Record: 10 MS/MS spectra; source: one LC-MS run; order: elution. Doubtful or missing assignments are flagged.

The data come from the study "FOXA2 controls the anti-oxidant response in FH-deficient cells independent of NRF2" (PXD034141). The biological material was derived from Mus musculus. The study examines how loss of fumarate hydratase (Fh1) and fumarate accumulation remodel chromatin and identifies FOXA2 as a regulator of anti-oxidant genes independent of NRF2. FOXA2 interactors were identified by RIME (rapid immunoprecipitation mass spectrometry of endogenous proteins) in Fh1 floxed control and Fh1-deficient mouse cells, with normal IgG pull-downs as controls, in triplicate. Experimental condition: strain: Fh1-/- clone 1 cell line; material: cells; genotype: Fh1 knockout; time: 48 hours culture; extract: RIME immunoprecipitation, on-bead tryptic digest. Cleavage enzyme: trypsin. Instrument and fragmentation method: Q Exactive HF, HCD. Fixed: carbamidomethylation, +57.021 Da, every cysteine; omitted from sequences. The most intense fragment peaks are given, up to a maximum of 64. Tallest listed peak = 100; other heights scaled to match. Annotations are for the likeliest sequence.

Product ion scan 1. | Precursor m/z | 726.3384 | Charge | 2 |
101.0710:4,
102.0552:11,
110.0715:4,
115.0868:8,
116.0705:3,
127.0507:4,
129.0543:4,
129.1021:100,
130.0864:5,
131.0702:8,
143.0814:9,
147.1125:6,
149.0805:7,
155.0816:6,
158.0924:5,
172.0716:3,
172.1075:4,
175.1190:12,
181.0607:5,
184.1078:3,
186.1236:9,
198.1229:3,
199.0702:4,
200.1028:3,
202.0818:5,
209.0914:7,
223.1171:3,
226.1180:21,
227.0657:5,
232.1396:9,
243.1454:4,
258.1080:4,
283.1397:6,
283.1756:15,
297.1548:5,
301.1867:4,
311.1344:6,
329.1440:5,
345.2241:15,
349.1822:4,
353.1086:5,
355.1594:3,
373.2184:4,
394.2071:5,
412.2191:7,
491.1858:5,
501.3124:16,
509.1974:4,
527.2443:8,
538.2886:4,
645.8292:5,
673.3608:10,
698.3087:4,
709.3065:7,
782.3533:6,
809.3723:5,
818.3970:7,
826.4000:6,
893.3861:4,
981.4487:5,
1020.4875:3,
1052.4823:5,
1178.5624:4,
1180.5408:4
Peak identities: 147.1125 y1 +K | 538.2886 y4 +YEV | 782.3533 y6 +N[+0.9840]E | 981.4487 y8 +AQ | 1052.4823 y9 +A | 1180.5408 y11 +GA | 143.0814 b2 +AA | 329.1440 b4 +EG | 129.1021 y1-H2O | 130.0864 y1-NH3 | 893.3861 y7-NH3 | 311.1344 b4-H2O | 115.0868 a2 | 101.0710 immonium Q | 102.0552 immonium E
Matches:
#1 AAEGAAAQN[+0.9840]EYEVK - 85%
#2 other - 15%

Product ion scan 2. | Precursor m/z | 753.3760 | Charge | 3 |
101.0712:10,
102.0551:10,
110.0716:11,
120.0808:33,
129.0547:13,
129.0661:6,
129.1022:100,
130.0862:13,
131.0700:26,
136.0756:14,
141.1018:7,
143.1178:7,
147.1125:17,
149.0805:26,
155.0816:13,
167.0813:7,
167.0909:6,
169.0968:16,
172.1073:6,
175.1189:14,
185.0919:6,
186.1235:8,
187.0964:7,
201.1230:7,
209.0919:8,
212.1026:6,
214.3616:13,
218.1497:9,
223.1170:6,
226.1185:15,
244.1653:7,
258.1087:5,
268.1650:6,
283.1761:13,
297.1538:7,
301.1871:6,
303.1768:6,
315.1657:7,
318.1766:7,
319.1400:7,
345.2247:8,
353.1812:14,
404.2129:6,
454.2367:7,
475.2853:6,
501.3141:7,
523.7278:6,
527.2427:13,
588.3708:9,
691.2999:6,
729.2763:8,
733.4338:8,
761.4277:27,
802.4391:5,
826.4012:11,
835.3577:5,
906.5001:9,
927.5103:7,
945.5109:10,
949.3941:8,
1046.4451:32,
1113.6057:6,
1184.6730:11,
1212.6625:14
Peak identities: 147.1125 y1 +K | 318.1766 y3 +GN | 691.2999 y7 | 835.3577 y9 +GS | 949.3941 y11 +GG | 1046.4451 y12 +P | 523.7278 y12²⁺ | 454.2367 b4 | 761.4277 b7 +PPL | 945.5109 b9 +PS | 1113.6057 b11 +PA | 1212.6625 b12 +V | 129.1022 y1-H2O | 130.0862 y1-NH3 | 927.5103 b9-H2O | 733.4338 a7 | 1184.6730 a12 | 212.1026 int. PGG | 268.1650 int. PAV | 353.1812 int. PSPA | 102.0551 immonium E
Matches:
#1 RPAEPPLPSPAVPGGGSGSNN[+0.9840]GNK - 80%
#2 RPAEPPLPSPAVPGGGSGSN[+0.9840]NGNK - 5%
#3 other - 15%
The fragments leave the site open.

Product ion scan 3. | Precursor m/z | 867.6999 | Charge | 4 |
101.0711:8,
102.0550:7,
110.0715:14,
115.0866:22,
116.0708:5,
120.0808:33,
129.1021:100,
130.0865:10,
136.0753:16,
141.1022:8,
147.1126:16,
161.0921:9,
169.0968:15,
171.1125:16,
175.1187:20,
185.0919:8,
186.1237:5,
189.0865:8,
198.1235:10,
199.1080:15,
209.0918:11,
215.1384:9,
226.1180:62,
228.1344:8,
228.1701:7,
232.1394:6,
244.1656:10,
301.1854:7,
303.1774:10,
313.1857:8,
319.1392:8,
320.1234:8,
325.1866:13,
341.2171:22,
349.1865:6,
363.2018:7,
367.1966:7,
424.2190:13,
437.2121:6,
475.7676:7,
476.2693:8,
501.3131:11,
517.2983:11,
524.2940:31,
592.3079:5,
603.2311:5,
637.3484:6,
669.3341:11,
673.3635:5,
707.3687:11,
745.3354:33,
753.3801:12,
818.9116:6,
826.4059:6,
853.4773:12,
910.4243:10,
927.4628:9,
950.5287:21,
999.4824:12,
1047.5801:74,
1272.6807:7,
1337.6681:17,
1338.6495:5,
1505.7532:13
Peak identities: 147.1126 y1 +K | 244.1656 y2 +P | 341.2171 y3 +P | 171.1125 y3²⁺ | 853.4773 y9 | 950.5287 y10 +P | 475.7676 y10²⁺ | 1047.5801 y11 +P | 524.2940 y11²⁺ | 1272.6807 y13 +PQ | 189.0865 b2 +TS | 910.4243 b9 | 129.1021 y1-H2O | 130.0865 y1-NH3 | 161.0921 a2 | 363.2018 int. PPPA | 367.1966 int. PAPT | 424.2190 int. PTPQ | 592.3079 int. PAPTPQ | 101.0711 immonium Q | 102.0550 immonium E | 110.0715 immonium H | 476.2693 y10²⁺ 13C
Matches:
#1 TSTGTEPVHPPPAPSGINSPAPTPQPPPSGISAPPK isolated at M+2 - 80%
#2 TSTGTEPVHPPPAPSGIN[+0.9840]SPAPTPQPPPSGISAPPK isolated at M+1 - 5%
A deamidated peptide is hard to tell from a heavier isotope of the unmodified one.

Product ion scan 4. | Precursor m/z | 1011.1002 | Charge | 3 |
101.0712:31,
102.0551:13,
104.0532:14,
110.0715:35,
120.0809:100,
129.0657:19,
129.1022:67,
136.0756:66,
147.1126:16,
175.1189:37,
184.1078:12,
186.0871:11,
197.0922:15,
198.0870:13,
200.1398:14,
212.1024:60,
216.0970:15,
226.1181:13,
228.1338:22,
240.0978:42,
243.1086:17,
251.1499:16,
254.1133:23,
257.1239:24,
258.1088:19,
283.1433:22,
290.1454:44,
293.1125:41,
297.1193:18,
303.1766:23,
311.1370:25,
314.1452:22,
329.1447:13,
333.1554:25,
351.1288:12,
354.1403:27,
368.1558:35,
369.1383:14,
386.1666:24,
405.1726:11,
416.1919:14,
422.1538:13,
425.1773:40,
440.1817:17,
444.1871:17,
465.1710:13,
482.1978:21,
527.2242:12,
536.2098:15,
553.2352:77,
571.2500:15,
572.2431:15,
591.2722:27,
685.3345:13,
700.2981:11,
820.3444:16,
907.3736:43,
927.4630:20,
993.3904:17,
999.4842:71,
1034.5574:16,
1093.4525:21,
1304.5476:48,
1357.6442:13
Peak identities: 175.1189 y1 +R | 290.1454 y2 +D | 405.1726 y3 +D | 591.2722 y5 +SV | 820.3444 y7 +ND | 907.3736 y8 +S | 1093.4525 y9 +W | 1304.5476 y11 +PN | 216.0970 b2 +[+43.0058]-AT | 198.0870 b2-H2O | 212.1024 int. GGP | 101.0712 immonium Q | 102.0551 immonium E | 104.0532 immonium M | 110.0715 immonium H | 120.0809 immonium F
Matches:
#1 [+43.0058]-ATGGGPFEEVMHDQDLPNWSNDSVDDR - 35%
#2 other - 65%

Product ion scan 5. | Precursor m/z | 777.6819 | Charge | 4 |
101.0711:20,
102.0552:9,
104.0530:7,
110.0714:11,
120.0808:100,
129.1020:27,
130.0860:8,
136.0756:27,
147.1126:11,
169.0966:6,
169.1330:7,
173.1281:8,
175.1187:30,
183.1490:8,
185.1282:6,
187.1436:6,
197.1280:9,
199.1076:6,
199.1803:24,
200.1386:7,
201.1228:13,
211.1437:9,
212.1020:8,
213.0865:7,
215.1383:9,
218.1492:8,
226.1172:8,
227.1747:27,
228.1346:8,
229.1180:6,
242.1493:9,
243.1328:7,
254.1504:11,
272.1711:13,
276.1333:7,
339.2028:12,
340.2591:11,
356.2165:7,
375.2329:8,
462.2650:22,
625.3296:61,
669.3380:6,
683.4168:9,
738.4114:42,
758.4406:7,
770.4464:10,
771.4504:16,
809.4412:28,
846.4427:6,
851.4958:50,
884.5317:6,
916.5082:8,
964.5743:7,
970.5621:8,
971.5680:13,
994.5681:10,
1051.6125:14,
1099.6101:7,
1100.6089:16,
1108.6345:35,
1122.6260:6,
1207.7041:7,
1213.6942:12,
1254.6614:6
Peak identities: 175.1187 y1 +R | 375.2329 y3 +TV | 462.2650 y4 +S | 625.3296 y5 +Y | 738.4114 y6 +L | 851.4958 y7 +L | 964.5743 y8 +I | 1051.6125 y9 +S | 1108.6345 y10 +G | 1207.7041 y11 +V | 199.1076 b2-NH3 | 228.1346 int. AVG | 242.1493 int. ALG | 340.2591 int. ILL | 101.0711 immonium Q | 102.0552 immonium E | 136.0756 immonium Y
Matches:
#1 KSEVTGTKDQADLLALGTAVGSILLYSTVR isolated at M+1 - 90%

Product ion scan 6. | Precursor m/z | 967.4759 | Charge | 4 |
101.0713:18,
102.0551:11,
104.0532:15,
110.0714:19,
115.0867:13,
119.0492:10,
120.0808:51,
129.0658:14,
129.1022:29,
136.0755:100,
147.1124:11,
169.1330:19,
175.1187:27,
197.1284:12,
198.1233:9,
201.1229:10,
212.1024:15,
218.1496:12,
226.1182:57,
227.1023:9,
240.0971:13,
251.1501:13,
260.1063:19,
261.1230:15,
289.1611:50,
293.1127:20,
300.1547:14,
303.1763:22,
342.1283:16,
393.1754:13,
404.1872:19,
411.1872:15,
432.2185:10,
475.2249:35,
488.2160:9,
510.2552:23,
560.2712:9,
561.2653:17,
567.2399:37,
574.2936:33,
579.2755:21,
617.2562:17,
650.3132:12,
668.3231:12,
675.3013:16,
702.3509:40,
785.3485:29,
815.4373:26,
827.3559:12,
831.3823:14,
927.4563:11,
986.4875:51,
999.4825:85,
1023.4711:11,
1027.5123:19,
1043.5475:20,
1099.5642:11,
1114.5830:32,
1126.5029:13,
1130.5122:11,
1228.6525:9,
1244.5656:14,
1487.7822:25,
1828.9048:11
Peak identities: 175.1187 y1 +R | 289.1611 y2 +N | 404.1872 y3 +D | 475.2249 y4 +A | 574.2936 y5 +V | 702.3509 y6 +Q | 815.4373 y7 +L | 1043.5475 y9 +DL | 1114.5830 y10 +A | 1487.7822 y13 +PYI | 1828.9048 y16 +PED | 1027.5123 y18²⁺ +PQ | 260.1063 b2 +MQ | 488.2160 b4 +ID | 617.2562 b5 +E | 785.3485 b7 +PA | 300.1547 int. IAD | 342.1283 int. DEP | 411.1872 int. PPSE | 510.2552 int. PPSEV | 560.2712 int. PYIAD | 567.2399 int. PQPED | 579.2755 int. PAPPSE | 101.0713 immonium Q | 102.0551 immonium E | 104.0532 immonium M | 136.0755 immonium Y
Matches:
#1 MQIDEPAPPSEVSAYPVPQPEDPYIADLLQVADNR isolated at M+2 - 90%

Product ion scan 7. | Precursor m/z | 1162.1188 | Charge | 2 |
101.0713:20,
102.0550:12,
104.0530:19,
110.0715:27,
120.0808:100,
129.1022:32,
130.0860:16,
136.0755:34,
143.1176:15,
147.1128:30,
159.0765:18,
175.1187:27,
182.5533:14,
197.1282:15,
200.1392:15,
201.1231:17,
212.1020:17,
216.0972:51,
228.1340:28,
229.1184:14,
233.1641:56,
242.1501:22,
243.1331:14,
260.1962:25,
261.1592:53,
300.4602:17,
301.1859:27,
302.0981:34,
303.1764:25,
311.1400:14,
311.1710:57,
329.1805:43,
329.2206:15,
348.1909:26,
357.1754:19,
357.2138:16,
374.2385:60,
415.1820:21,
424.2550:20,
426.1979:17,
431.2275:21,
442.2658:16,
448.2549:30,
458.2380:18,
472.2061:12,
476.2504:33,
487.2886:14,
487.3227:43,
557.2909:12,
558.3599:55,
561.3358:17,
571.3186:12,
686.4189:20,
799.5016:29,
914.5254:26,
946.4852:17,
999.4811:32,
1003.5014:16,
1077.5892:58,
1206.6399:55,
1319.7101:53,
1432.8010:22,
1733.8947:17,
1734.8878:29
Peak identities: 147.1128 y1 +K | 260.1962 y2 +I | 374.2385 y3 +N | 487.3227 y4 +L | 558.3599 y5 +A | 686.4189 y6 +Q | 799.5016 y7 +L | 914.5254 y8 +D | 1077.5892 y9 +Y | 1206.6399 y10 +E | 1319.7101 y11 +L | 1432.8010 y12 +I | 1733.8947 y15 +N[+0.9840]GE | 261.1592 b2 +LF | 348.1909 b3 +S | 476.2504 b5 +AG | 1003.5014 b10 | 129.1022 y1-H2O | 130.0860 y1-NH3 | 357.2138 y3-NH3 | 458.2380 b5-H2O | 571.3186 b6-H2O | 233.1641 a2 | 448.2549 a5 | 159.0765 int. SA | 200.1392 int. LN-CO | 201.1231 int. LN[+0.9840]-CO | 216.0972 int. SAG | 228.1340 int. LN | 229.1184 int. LN[+0.9840] | 242.1501 int. LQ | 243.1331 int. EI | 302.0981 int. N[+0.9840]GE | 329.1805 int. SAGL | 357.1754 int. DLQ | 415.1820 int. LN[+0.9840]GE | 101.0713 immonium Q | 102.0550 immonium E | 120.0808 immonium F | 136.0755 immonium Y | 1734.8878 y15 13C
Matches:
#1 LFSAGLN[+0.9840]GEILEYDLQALNIK isolated at M+1 - 90%

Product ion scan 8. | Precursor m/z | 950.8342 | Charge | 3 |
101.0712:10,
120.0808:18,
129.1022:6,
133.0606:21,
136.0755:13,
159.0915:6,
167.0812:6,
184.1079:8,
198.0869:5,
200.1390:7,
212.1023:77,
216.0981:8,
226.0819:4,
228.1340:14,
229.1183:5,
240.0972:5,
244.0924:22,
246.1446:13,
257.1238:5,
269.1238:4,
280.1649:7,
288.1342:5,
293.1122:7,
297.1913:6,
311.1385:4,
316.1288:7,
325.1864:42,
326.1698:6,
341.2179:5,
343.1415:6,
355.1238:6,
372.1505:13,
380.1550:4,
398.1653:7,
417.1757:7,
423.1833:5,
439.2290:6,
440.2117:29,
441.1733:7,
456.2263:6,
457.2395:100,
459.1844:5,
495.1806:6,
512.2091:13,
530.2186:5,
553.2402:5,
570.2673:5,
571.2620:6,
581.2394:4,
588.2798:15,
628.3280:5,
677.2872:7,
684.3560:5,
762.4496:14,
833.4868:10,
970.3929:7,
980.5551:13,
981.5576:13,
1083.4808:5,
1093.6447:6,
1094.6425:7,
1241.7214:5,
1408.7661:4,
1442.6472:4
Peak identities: 1093.6447 y9 | 1408.7661 y12 +AED | 316.1288 b2 +WE | 417.1757 b3 +T | 129.1022 y1-H2O | 288.1342 a2 | 159.0915 immonium W | 1094.6425 y9 13C
Matches:
#1 WETVEPLDTGLSLAEDEELVLHLLK isolated at M+1 - 50%
#2 other - 50%

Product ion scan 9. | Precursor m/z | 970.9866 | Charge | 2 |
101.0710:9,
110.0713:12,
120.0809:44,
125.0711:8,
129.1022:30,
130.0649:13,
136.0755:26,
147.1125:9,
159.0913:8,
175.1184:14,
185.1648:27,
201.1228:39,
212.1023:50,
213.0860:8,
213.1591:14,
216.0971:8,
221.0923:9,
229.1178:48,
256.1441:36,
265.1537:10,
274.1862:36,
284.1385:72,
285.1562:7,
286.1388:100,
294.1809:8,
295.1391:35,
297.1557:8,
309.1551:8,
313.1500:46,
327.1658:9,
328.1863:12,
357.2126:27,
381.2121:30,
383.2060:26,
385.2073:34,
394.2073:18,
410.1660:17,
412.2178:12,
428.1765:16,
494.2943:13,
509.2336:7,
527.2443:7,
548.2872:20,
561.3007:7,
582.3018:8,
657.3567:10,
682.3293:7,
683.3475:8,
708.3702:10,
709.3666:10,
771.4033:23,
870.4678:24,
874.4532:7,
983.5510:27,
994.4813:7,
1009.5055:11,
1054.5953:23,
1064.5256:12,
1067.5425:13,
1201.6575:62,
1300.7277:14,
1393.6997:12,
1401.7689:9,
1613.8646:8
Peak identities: 265.1537 y2 +VF | 548.2872 y4 +PW | 874.4532 y7 +PTQ | 229.1178 b2 +DL | 286.1388 b3 +G | 385.2073 b4 +V | 1067.5425 b10 | 1393.6997 b13 +PTQ | 994.4813 y8-NH3 | 201.1228 a2 | 357.2126 a4 | 309.1551 int. PTQ-H2O | 327.1658 int. PTQ | 328.1863 int. VLD | 383.2060 int. PWV | 709.3666 int. PTQPWV | 101.0710 immonium Q | 110.0713 immonium H | 120.0809 immonium F | 159.0913 immonium W
Matches:
#1 DLGVLDVAFHPTQPWVF - 45%
#2 other - 55%

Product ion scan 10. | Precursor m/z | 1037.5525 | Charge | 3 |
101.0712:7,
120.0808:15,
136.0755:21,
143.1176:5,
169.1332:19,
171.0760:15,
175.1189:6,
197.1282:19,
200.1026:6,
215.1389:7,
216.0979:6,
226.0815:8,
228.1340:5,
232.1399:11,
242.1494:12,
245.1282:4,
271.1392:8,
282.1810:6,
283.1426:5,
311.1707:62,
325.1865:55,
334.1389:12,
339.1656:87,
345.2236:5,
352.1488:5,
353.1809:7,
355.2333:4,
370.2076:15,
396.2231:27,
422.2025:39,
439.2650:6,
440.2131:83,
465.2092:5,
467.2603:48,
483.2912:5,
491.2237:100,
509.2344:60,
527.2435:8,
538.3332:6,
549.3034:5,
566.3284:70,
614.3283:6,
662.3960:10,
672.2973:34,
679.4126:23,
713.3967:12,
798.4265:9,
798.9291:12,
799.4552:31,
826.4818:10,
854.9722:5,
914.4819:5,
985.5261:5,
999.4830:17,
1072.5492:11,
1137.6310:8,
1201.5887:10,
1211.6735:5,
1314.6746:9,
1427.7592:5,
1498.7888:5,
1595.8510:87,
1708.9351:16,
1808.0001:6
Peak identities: 175.1189 y1 +R | 232.1399 y2 +G | 345.2236 y3 +I | 662.3960 y6 +GFL | 799.4552 y7 +H | 914.4819 y8 +D | 985.5261 y9 +A | 1072.5492 y10 +S | 1201.5887 y11 +E | 1314.6746 y12 +L | 1427.7592 y13 +L | 1498.7888 y14 +A | 1595.8510 y15 +P | 798.4265 y15²⁺ | 1708.9351 y16 +I | 854.9722 y16²⁺ | 1808.0001 y17 +V | 1137.6310 y22²⁺ | 226.0815 b3 +AN[-17.0265]G | 339.1656 b4 +I | 440.2131 b5 +T | 527.2435 b6 +S | 422.2025 b5-H2O | 509.2344 b6-H2O | 672.2973 b7-H2O | 311.1707 a4 | 169.1332 int. PV-CO | 197.1282 int. PV | 200.1026 int. QA | 215.1389 int. IT | 228.1340 int. VQ | 242.1494 int. AAV | 245.1282 int. FP | 271.1392 int. QAA | 282.1810 int. IPA | 325.1865 int. PVQ | 334.1389 int. TSY-H2O | 352.1488 int. TSY | 355.2333 int. AAVI | 370.2076 int. VQAA | 396.2231 int. PVQA | 467.2603 int. PVQAA | 566.3284 int. PVQAAV | 101.0712 immonium Q | 120.0808 immonium F | 136.0755 immonium Y | 798.9291 y15²⁺ 13C
Matches:
#1 AN[-17.0265]GITSYFPVQAAVIPALLESADHGFLIGR - 70%
#2 other - 30%